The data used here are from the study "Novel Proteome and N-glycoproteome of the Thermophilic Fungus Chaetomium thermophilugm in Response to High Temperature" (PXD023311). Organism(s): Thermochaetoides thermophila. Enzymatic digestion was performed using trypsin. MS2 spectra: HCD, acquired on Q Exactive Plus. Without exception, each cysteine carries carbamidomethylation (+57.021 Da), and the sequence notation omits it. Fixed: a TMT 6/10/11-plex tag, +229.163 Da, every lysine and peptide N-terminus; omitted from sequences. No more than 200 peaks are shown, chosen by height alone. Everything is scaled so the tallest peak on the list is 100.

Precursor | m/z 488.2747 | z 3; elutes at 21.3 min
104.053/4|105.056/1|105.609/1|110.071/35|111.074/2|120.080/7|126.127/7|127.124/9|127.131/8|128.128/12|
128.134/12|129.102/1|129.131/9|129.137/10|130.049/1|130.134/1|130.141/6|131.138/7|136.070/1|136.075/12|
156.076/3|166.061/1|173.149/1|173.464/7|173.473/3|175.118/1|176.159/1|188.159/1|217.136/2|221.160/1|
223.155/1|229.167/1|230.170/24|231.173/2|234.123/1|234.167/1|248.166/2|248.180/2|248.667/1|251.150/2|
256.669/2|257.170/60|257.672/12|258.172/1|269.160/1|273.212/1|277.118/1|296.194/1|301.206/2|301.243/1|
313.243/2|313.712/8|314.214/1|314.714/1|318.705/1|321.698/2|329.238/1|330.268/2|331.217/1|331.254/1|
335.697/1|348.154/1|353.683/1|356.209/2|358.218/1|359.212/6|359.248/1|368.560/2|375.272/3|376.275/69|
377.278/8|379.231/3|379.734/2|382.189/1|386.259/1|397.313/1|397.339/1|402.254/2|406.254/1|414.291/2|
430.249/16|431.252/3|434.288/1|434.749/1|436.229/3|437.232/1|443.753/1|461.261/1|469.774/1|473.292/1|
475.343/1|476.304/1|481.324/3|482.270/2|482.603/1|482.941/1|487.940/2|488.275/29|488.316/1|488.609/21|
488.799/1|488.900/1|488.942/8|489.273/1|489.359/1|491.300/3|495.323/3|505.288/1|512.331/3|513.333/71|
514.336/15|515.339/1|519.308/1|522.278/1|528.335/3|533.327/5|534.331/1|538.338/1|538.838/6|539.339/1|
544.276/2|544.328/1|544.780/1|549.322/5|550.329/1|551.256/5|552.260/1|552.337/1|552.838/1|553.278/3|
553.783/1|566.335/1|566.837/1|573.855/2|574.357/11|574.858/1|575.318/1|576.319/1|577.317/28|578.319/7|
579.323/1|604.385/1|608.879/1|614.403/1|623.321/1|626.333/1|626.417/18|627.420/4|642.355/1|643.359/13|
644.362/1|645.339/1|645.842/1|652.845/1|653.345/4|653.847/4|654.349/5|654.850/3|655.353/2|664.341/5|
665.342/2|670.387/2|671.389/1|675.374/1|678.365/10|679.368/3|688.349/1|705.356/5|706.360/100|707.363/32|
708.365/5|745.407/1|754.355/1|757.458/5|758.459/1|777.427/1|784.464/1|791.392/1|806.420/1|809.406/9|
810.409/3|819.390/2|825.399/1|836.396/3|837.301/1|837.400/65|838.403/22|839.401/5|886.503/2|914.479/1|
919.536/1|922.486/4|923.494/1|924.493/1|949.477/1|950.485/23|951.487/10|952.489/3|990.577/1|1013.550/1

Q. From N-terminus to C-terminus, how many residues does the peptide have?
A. Residue count: 8.

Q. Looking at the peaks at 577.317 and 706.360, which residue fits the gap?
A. The distance between the peaks is 129.043, which fits the residue mass of glutamate (E), 129.043.

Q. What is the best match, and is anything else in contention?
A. EAFEMLHK
ID confidence: firm

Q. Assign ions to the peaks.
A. 706.36 = b4 | 513.33 = y2 | 376.28 = y1 | 837.40 = b5 | 257.17 = y2^2 | 110.07 = immonium H | 707.36 = b4 M+1 | 488.28 = parent^3 | 577.32 = b3 | 230.17 = tag ion | 950.49 = b6 | 838.40 = b5 M+1 | 488.61 = parent^3 M+1 | 626.42 = y3 | 430.25 = b2 | 514.34 = y2 M+1 | 128.13 = tag reporter | 128.13 = tag reporter | 257.67 = y2^2 M+1 | 678.37 = a4 | 951.49 = b6 M+1 | 129.14 = tag reporter | 129.13 = tag reporter | 127.12 = tag reporter | 809.41 = a5 | 377.28 = y1 M+1 | 127.13 = tag reporter | 488.94 = parent^3 M+2 | 313.71 = y3^2 | 120.08 = immonium F | 131.14 = tag reporter | 578.32 = b3 M+1 | 126.13 = tag reporter | 359.21 = b1 | 130.14 = tag reporter | 839.40 = b5 M+2 | 708.37 = b4 M+2 | 757.46 = y4 | 549.32 = a3 | 104.05 = immonium M | 627.42 = y3 M+1 | 922.49 = a6 | 431.25 = b2 M+1 | 952.49 = b6 M+2 | 495.32 = y2-H2O | 379.23 = y4^2 | 679.37 = a4 M+1 | 810.41 = a5 M+1 | 251.15 = LH internal | 886.50 = y5 | 482.27 = parent-H2O^3 | 544.28 = b7^2 | 819.39 = b5-H2O | 231.17 = tag ion M+1 | 402.25 = a2 | 111.07 = immonium H M+1 | 379.73 = y4^2 M+1 | 923.49 = a6 M+1 | 314.21 = y3^2 M+1 | 331.22 = a1 | 758.46 = y4 M+1 | 130.13 = tag reporter | 258.17 = y2^2 M+2 | 359.25 = y1-NH3 | 223.16 = LH-CO internal | 515.34 = y2 M+2 | 482.94 = parent-H2O^3 M+2 | 348.15 = AFE internal | 544.78 = b7^2 M+1 | 688.35 = b4-H2O | 382.19 = MLH internal | 277.12 = FE internal | 550.33 = a3 M+1 | 579.32 = b3 M+2 | 434.75 = y5-H2O^2 | 489.27 = parent^3 M+3 | 443.75 = y5^2 | 314.71 = y3^2 M+2 | 482.60 = parent-H2O^3 M+1 | 105.06 = immonium M M+1 | 924.49 = a6 M+2
Another precursor seems to contribute: ALNDYADKLDK (4+, m/z 489.04): 414.29 = b2 | 491.30 = y2 | 528.34 = b3 | 604.39 = y3 | 643.36 = b4 | 806.42 = b5